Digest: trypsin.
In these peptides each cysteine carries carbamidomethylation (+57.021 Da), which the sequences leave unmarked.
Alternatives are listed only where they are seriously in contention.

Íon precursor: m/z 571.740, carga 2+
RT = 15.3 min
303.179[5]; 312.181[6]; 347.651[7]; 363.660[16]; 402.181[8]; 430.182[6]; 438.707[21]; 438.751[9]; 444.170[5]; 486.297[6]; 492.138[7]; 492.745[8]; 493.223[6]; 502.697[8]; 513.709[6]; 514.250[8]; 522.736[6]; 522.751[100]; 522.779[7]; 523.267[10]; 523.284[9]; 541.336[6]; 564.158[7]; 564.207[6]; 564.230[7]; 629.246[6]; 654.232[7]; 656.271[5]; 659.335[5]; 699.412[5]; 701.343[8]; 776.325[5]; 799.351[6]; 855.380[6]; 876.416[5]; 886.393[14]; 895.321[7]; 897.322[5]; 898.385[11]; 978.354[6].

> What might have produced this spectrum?
1. S[Phospho]VHYCPATK (99%)

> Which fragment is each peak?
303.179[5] ?; 312.181[6] ?; 347.651[7] ?; 363.660[16] b6-H3PO4++; 402.181[8] ?; 430.182[6] ?; 438.707[21] y7++; 438.751[9] ?; 444.170[5] ?; 486.297[6] ?; 492.138[7] ?; 492.745[8] ?; 493.223[6] ?; 502.697[8] ?; 513.709[6] ?; 514.250[8] ?; 522.736[6] ?; 522.751[100] p-H3PO4++; 522.779[7] ?; 523.267[10] ?; 523.284[9] ?; 541.336[6] ?; 564.158[7] ?; 564.207[6] ?; 564.230[7] ?; 629.246[6] b5-H3PO4+; 654.232[7] ?; 656.271[5] ?; 659.335[5] ?; 699.412[5] ?; 701.343[8] ?; 776.325[5] ?; 799.351[6] ?; 855.380[6] ?; 876.416[5] y7+; 886.393[14] ?; 895.321[7] b7+; 897.322[5] ?; 898.385[11] b8-H3PO4+; 978.354[6] b8-H2O+.